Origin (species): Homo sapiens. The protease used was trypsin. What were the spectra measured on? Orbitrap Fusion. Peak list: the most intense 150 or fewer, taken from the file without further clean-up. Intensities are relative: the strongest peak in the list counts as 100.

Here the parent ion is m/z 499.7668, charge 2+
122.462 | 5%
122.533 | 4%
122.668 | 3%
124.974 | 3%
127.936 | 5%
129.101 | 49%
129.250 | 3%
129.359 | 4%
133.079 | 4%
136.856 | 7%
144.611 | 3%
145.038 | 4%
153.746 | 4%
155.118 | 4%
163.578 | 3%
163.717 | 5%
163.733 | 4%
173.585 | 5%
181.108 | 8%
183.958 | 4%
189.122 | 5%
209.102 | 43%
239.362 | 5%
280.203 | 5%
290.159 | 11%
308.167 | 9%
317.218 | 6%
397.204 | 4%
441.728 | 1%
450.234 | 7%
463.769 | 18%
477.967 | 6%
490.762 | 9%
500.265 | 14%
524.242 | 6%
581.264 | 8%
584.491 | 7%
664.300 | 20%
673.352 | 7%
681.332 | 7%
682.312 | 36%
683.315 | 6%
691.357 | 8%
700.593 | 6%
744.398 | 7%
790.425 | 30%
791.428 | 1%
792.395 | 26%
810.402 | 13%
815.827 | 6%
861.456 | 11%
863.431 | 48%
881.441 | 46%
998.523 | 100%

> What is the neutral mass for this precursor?
997.519 Da = 2 × (m/z − 1.00728).

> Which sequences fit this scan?
HAVSEGTKAV (prob. 99%)

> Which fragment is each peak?
189.122 y2 +AV, 317.218 y3 +K, 691.357 y7, 790.425 y8 +V, 861.456 y9 +A, 209.102 b2 +HA, 308.167 b3 +V, 524.242 b5 +SE, 581.264 b6 +G, 682.312 b7 +T, 810.402 b8 +K, 881.441 b9 +A, 673.352 y7-H2O, 290.159 b3-H2O, 664.300 b7-H2O, 792.395 b8-H2O, 863.431 b9-H2O, 181.108 a2, 490.762 parent-H2O 2+, 998.523 parent, 683.315 b7 13C, 791.428 y8 13C